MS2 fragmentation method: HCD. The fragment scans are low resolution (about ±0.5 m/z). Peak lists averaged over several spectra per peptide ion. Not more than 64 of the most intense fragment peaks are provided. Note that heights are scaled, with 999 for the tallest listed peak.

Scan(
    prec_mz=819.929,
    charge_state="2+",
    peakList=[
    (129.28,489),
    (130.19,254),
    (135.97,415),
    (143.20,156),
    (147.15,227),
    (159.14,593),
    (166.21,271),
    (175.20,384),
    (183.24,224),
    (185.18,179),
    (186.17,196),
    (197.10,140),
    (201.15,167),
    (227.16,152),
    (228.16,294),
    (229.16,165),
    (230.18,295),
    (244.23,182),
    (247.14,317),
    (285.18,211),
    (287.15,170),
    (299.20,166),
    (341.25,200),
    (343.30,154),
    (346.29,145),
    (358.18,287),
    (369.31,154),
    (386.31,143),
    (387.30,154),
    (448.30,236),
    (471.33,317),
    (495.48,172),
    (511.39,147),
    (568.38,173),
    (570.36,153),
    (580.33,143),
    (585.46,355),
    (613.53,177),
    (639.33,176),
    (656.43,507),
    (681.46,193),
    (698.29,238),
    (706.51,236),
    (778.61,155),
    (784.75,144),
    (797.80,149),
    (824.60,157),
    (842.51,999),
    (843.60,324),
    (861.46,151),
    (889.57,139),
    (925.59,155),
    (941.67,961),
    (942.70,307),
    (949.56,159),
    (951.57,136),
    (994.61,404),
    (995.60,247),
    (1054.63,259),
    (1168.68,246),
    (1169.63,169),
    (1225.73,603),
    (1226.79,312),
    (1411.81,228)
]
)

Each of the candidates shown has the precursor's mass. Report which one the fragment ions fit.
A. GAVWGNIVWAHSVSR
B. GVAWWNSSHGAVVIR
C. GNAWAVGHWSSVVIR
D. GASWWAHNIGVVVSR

Answer: A

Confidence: very strong
Explained peaks: 129.28 is b2 | 159.14 is imm W | 175.20 is y1 | 228.16 is b3 | 244.23 is y2-H2O | 343.30 is y3-H2O | 386.31 is a4 | 448.30 is y4 | 471.33 is b5 | 568.38 is y5-NH3 or b6-NH3 | 585.46 is y5 or b6 | 613.53 is y11 2+ | 656.43 is y6 | 681.46 is b7-NH3 | 698.29 is b7 | 706.51 is y12 2+ | 842.51 is y7 | 843.60 is y7 isotope | 941.67 is y8 | 942.70 is y8 isotope | 1054.63 is y9 or b10 | 1168.68 is y10 | 1169.63 is y10 isotope | 1225.73 is y11 | 1226.79 is y11 isotope | 1411.81 is y12